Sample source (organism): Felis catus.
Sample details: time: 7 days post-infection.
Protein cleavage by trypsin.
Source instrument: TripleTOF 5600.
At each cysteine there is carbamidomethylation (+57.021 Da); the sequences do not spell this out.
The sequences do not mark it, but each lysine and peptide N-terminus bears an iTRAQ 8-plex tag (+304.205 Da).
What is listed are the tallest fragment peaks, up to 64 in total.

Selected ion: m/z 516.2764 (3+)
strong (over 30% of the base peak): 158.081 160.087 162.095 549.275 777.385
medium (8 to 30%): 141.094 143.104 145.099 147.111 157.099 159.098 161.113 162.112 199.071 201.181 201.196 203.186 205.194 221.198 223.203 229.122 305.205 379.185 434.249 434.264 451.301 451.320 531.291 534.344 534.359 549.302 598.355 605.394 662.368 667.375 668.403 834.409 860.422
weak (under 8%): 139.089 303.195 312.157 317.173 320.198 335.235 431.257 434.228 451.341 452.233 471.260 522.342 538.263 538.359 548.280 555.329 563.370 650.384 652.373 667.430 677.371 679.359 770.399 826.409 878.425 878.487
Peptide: EDIDTAM[Oxidation]K
ID confidence: 99%
Theoretical neutral mass: 1545.8170 Da | Bonds covered: 7 of 7 | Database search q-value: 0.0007 | Taxon: Felis catus | Observed mass: 1545.807 Da | Order not shown by the fragments: none
Explained peaks: 451.320 y1+, 598.355 y2+, 434.249 b1+, 549.275 b2+, 662.368 b3+, 777.385 b4+, 878.425 b5+, 652.373 y3-NH3+, 434.228 y5-H2O++, 548.280 y7-H2O++, 860.422 b5-H2O+